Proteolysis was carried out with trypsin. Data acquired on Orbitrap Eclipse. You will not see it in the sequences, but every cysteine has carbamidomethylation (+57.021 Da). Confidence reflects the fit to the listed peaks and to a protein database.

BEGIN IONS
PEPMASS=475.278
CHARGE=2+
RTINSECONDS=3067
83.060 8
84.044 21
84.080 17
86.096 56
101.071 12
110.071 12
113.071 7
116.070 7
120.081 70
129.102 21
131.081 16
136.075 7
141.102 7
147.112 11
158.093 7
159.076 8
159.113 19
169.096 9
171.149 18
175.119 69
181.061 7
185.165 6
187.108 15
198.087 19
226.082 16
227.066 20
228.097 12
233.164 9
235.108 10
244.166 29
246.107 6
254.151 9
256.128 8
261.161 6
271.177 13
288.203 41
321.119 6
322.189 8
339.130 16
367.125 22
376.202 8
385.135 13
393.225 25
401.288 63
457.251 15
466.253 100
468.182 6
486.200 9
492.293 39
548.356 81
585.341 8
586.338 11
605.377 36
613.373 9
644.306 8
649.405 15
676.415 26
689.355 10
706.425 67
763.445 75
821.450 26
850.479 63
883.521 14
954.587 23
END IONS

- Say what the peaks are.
  86.096: imm(L/I), 120.081: imm(F), 158.093: y1-NH3, 159.113: a2, 169.096: b2-H2O, 175.119: y1, 187.108: b2, 228.097: int. SSA-H2O, 246.107: int. SSA, 256.128: b3-H2O, 322.189: y2, 376.202: y3-NH3, 393.225: y3, 492.293: y4, 605.377: y5, 676.415: y6, 763.445: y7, 850.479: y8

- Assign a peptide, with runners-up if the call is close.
  VSSALVAFR
Confidence: 99%
Probably co-isolated: QDGTFLLR, charge 2, m/z 475.26; its peaks: 288.203: y2, 401.288: y3, 548.356: y4, 649.405: y5, 706.425: y6, 821.450: y7